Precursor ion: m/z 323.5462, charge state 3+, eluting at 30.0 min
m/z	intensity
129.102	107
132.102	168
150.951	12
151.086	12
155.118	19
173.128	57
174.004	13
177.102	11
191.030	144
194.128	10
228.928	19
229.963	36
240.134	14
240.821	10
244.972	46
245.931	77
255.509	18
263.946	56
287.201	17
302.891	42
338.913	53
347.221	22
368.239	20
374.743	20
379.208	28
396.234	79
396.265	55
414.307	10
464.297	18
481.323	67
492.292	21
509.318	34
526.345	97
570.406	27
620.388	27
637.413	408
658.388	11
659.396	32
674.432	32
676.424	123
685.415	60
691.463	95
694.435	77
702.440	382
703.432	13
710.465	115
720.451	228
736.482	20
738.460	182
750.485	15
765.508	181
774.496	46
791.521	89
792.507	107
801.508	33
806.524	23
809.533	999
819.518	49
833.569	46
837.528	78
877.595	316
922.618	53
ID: [Gln->pyro-Glu]-QKRLKTVL
Confidence: 99%
Other candidates: none found
Mods: cyclisation to pyroglutamate on the N-terminus
Monoisotopic mass: 967.6179 Da
Explained intensity: 48%
Backbone bonds with an ion: 6 of 7
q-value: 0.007
Source protein: Caprin-1 (CAPRIN1, Q14444)
Position in protein: 143-150
Protein's organism: Homo sapiens
Order not shown by the fragments: Q1-K2
Peak labels:
y1	132.102
b2	240.134
y5^2+	287.201
a3	368.239
b3-NH3	379.208
b3	396.234
a4	481.323
b4-NH3	492.292
b4	509.318
b5-NH3	620.388
b5	637.413
a6	710.465
b6-H2O	720.451
b6	738.460
a7	809.533
b7-H2O	819.518
b7	837.528

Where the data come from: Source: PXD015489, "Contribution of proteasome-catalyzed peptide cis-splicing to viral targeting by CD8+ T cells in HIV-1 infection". The sample was prepared from Homo sapiens. Experimental condition: strain: C8166; material: T cell line cells; treatment: uninfected; extract: HLA class I-bound peptides (W6/32 immunoprecipitation). The peptides went into the measurement without being digested by a protease. Measurements were performed with Orbitrap Fusion Lumos as the instrument.